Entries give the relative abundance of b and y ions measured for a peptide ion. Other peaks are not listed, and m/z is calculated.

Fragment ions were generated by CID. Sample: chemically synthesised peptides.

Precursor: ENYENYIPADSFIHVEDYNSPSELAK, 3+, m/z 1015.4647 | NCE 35
331.234 1 y3
366.200 1 y7++
407.156 1 b3
423.222 1 y8++
460.277 1 y4
536.199 1 b4
547.309 1 y5
562.267 1 y10++
644.361 1 y6
650.242 1 b5
676.322 1 y12++
731.393 1 y7
744.852 1 y13++
801.394 1 y14++
813.305 2 b6
845.436 1 y8
847.378 1 b14++
874.928 1 y15++
896.912 1 b15++
918.444 3 y16++
926.389 5 b7
961.434 1 b16++
975.958 2 y17++
1008.500 1 y9
1060.003 100 y19++
1094.479 1 b9
1100.479 1 b18++
1116.545 23 y20++
1123.527 1 y10
1157.500 1 b19++
1198.076 8 y21++
1201.016 1 b20++
1209.506 1 b10
1252.569 1 y11
1255.098 10 y22++
1296.538 1 b11
1319.619 5 y23++
1351.638 1 y12
1401.151 3 y24++
1414.122 1 b24++
1443.606 1 b12
1449.641 1 b25++
1458.172 1 y25++
1488.697 1 y13
1556.690 1 b13
1601.781 1 y14
1693.749 1 b14
1835.881 1 y16

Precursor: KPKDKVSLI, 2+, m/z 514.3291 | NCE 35
226.155 16 b2
235.142 1 b4++
245.186 5 y2
280.194 1 y5++
299.190 1 b5++
332.218 2 y3
348.724 1 b6++
354.250 3 b3
392.240 3 b7++
401.755 4 y7++
431.286 6 y4
448.782 100 b8++
450.282 34 y8++
469.277 6 b4
559.381 6 y5
597.372 2 b5
674.408 10 y6
696.440 12 b6
783.472 7 b7
802.503 22 y7
896.556 3 b8
899.556 34 y8

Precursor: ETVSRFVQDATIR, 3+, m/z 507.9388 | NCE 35
175.119 2 y1
195.129 1 y3++
230.648 1 y4++
231.098 2 b2
287.153 1 b5++
288.161 12 y5++
288.203 12 y2
330.166 1 b3
352.190 31 y6++
360.687 1 b6++
389.251 36 y3
401.725 100 y7++
410.222 5 b7++
417.198 1 b4
460.288 15 y4
474.251 4 b8++
475.259 4 y8++
531.764 2 b9++
553.309 10 y9++
567.283 3 b10++
573.299 1 b5
575.315 58 y5
596.825 27 y10++
617.807 1 b11++
646.359 22 y11++
674.349 1 b12++
696.883 1 y12++
703.373 78 y6
720.367 1 b6
802.442 16 y7
819.436 1 b7
947.495 1 b8
949.510 1 y8
1105.611 1 y9

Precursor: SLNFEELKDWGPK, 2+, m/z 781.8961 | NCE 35
244.166 4 y2
301.187 8 y3
315.166 4 b3
422.240 1 y7++
462.235 5 b4
481.253 1 b8++
487.266 100 y4
551.282 4 y9++
591.277 3 b5
602.293 30 y5
624.817 17 y10++
631.806 1 b10++
660.317 1 b11++
681.838 67 y11++
720.320 6 b6
730.388 27 y6
738.380 6 y12++
833.404 6 b7
843.472 24 y7
961.499 4 b8
972.515 28 y8
1076.526 89 b9
1101.557 34 y9
1248.626 16 y10
1262.605 8 b10
1319.627 6 b11
1362.669 7 y11
1416.679 1 b12

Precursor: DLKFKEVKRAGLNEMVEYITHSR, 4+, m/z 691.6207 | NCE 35
200.109 1 y3++
205.119 1 y5+++
211.464 1 b5+++
229.118 3 b2
250.632 2 y4++
254.478 1 b6+++
262.151 4 y2
307.174 2 y5++
330.199 2 b8+++
335.510 1 y8+++
357.213 3 b3
379.190 2 y9+++
381.213 2 b6++
382.233 2 b9+++
388.706 8 y6++
399.210 12 y3
405.912 1 b10+++
422.205 2 y10+++
453.227 5 y7++
460.219 2 y11+++
462.614 1 b12+++
494.795 2 b8++
500.258 42 y4
500.628 42 b13+++
502.762 6 y8++
504.282 6 b4
540.600 3 y14+++
543.642 9 b14+++
568.282 4 y9++
572.846 8 b9++
587.322 15 b15+++
592.633 5 y15+++
608.364 8 b10++
613.342 32 y5
620.345 13 b16+++
632.377 7 b5
632.803 7 y10++
663.359 100 b17+++
668.355 20 y17+++
711.369 12 y18+++
717.714 10 b18+++
746.367 10 y12++
750.438 11 b13++
754.067 25 y19+++
755.408 17 b19+++
761.419 7 b6
774.877 10 y13++
776.405 32 y6
810.396 11 y14++
814.960 17 b14++
834.777 19 b21+++
845.788 25 y21+++
860.488 4 b7
863.788 7 b22+++
880.480 48 b15++
883.483 5 y22+++
888.446 4 y15++
905.448 35 y7
930.014 17 b16++
952.494 3 y16++
988.583 2 b8
994.535 41 b17++
1004.516 10 y8
1066.549 4 y18++
1076.067 28 b18++
1130.597 1 y19++
1132.609 6 b19++
1135.556 1 y9
1144.684 1 b9
1183.133 2 b20++
1215.721 1 b10
1251.662 1 b21++
1264.599 1 y10
1272.742 1 b11
1385.826 1 b12

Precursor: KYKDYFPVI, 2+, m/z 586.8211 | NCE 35
231.170 1 y2
268.147 1 b4++
292.166 1 b2
328.223 15 y3
420.261 2 b3
423.213 1 b6++
441.242 1 y7++
471.740 12 b7++
475.292 4 y4
521.274 100 b8++
522.774 1 y8++
535.287 3 b4
638.355 2 y5
698.351 3 b5
753.382 1 y6
845.419 29 b6
881.477 3 y7
942.472 1 b7
1041.540 4 b8
1044.540 10 y8

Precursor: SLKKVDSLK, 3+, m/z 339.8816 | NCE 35
147.113 23 y1
165.113 1 b3++
174.118 11 y3++
201.123 32 b2
229.160 6 b4++
231.632 3 y4++
260.197 4 y2
278.694 13 b5++
281.166 11 y5++
336.208 1 b6++
345.213 4 y6++
347.229 24 y3
379.724 5 b7++
409.261 100 y7++
436.266 21 b8++
457.313 12 b4
462.256 28 y4
465.803 14 y8++
556.382 2 b5
561.324 12 y5
671.409 19 b6
689.419 16 y6
758.441 1 b7

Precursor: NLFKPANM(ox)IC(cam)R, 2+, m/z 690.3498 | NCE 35
228.134 3 b2
335.150 1 y2
336.197 1 b6++
355.160 1 y5++
375.203 28 b3
393.219 1 b7++
439.205 3 y7++
448.234 1 y3
503.252 11 y8++
503.298 11 b4
523.279 1 b9++
576.786 15 y9++
595.269 1 y4
600.350 1 b5
633.328 3 y10++
671.388 3 b6
709.312 2 y5
780.349 2 y6
785.430 1 b7
877.402 100 y7
932.466 1 b8
1005.497 14 y8
1045.550 1 b9
1152.565 5 y9
1205.581 2 b10

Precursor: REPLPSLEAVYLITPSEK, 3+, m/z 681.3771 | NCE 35
276.155 1 y2
281.148 1 y5++
286.151 1 b2
297.174 1 b5++
363.187 2 y3
383.204 2 b3
394.232 1 y7++
397.232 1 b7++
460.240 52 y4
475.763 1 y8++
496.288 6 b4
497.272 11 b9++
525.297 1 y9++
546.806 20 b10++
561.288 48 y5
625.337 4 y11++
628.338 13 b11++
674.372 21 y6
680.373 1 b6
681.879 1 y12++
725.395 4 y13++
741.422 72 b13++
773.922 2 y14++
787.456 11 y7
791.946 100 b14++
793.457 37 b7
840.472 2 b15++
878.990 5 y16++
883.988 2 b16++
922.499 5 b8
948.509 6 b17++
950.519 10 y8
993.536 3 b9
1049.588 1 y9
1092.605 4 b10
1120.625 1 y10
1249.667 1 y11
1255.668 1 b11
1659.920 1 y15

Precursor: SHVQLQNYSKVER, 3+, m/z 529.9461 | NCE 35
175.119 5 y1
202.119 1 y3++
225.098 25 b2
266.166 1 y4++
283.158 1 b5++
304.162 3 y2
309.682 2 y5++
324.167 11 b3
347.188 1 b6++
391.214 3 y6++
403.230 7 y3
404.209 3 b7++
448.235 3 y7++
452.225 7 b4
485.741 3 b8++
512.265 20 y8++
529.257 1 b9++
531.325 1 y4
565.309 4 b5
568.807 9 y9++
593.304 1 b10++
618.357 13 y5
632.836 30 y10++
682.370 100 y11++
693.368 4 b6
707.360 10 b12++
750.900 1 y12++
781.420 3 y6
807.411 4 b7
895.463 5 y7
970.474 1 b8
1023.522 2 y8
1057.506 1 b9
1136.606 2 y9
1185.601 1 b10
1264.664 1 y10

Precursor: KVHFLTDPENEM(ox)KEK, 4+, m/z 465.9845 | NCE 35
147.113 1 y1
171.438 1 b4+++
183.118 1 b3++
202.629 1 y3++
209.132 1 b5+++
227.448 2 y5+++
228.171 1 b2
256.653 1 b4++
265.462 1 y6+++
276.147 5 y4++
276.155 5 y2
313.195 19 b5++
313.508 19 b8+++
340.827 9 y8+++
356.522 1 b9+++
363.719 4 b6++
365.230 10 b3
379.169 2 y9+++
394.536 1 b10+++
397.689 17 y6++
404.250 10 y3
412.852 46 y10+++
421.232 51 b7++
437.551 3 b11+++
450.547 27 y11+++
469.758 3 b8++
486.562 1 b12+++
499.569 9 y12+++
510.737 100 y8++
512.298 7 b4
529.261 1 b13+++
534.280 8 b9++
545.256 2 y13+++
551.286 4 y4
568.250 15 y9++
572.275 6 b14+++
578.279 20 y14+++
591.301 2 b10++
618.774 78 y10++
625.382 3 b5
655.822 2 b11++
675.316 12 y11++
680.328 2 y5
726.430 1 b6
729.340 1 b12++
748.851 3 y12++
793.388 1 b13++
794.371 4 y6
817.380 1 y13++
841.457 2 b7
923.414 1 y7
938.509 1 b8
1020.467 1 y8
1067.552 1 b9
1135.494 1 y9

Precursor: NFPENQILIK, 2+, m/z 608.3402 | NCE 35
260.197 1 y2
262.119 17 b2
359.171 1 b3
373.281 2 y3
429.258 1 y7++
477.785 100 y8++
486.365 1 y4
488.214 1 b4
551.319 6 y9++
602.257 1 b5
614.424 1 y5
728.466 2 y6
730.315 1 b6
843.400 1 b7
857.509 2 y7
954.562 84 y8
956.484 3 b8
1069.568 3 b9
1101.630 1 y9